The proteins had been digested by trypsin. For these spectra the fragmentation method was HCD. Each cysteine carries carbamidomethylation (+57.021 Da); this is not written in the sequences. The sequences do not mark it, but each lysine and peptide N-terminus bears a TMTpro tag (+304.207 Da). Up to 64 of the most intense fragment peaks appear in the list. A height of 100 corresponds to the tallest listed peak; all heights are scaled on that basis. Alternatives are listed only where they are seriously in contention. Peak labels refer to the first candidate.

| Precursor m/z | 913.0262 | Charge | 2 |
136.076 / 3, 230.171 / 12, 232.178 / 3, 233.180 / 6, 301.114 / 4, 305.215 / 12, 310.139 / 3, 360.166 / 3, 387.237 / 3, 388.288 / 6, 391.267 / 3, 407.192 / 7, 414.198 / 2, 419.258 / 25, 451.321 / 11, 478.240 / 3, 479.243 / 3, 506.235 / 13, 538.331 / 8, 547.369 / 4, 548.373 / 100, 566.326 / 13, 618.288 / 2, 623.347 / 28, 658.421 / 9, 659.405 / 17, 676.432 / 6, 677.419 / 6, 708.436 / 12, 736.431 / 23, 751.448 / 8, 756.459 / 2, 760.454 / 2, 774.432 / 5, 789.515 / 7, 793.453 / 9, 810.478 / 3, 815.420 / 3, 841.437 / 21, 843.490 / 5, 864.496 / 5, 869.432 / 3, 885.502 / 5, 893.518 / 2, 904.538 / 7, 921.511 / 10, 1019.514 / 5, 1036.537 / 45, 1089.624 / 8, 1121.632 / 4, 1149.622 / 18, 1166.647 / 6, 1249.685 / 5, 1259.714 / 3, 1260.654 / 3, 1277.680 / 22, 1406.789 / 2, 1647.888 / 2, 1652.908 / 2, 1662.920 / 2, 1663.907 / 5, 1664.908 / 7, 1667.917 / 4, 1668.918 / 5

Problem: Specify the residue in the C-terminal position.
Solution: Lysine, i.e. K.

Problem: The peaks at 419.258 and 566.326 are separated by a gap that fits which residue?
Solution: Between the peaks lies a gap of 147.068, matching phenylalanine (F), for which the residue mass is 147.068.

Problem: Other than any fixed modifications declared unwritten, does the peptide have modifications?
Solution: No, there is none to report.

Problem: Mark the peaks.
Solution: 548.37 -> y2, 1036.54 -> b7, 623.35 -> b3, 419.26 -> b1, 736.43 -> b4, 1277.68 -> b9, 1149.62 -> b8, 659.41 -> y3-NH3, 566.33 -> b2, 708.44 -> a4, 305.22 -> whole tag, 451.32 -> y1, 921.51 -> b6, 793.45 -> b5, 658.42 -> y3-H2O, 538.33 -> a2, 1089.62 -> y7, 789.52 -> y4, 904.54 -> y5, 676.43 -> y3, 1249.69 -> a9, 1019.51 -> b7-NH3, 1121.63 -> a8, 301.11 -> internal GQD, 1260.65 -> b9-NH3, 391.27 -> a1, 414.20 -> internal IGQD, 893.52 -> a6, 1406.79 -> y10

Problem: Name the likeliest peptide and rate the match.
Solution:
1) NFGIGQDIQPK (prob. 0.99)

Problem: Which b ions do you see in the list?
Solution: b1, b2, b3, b4, b5, b6, b7, b8 and b9.

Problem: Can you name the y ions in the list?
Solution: y1, y2, y3, y4, y5, y7 and y10.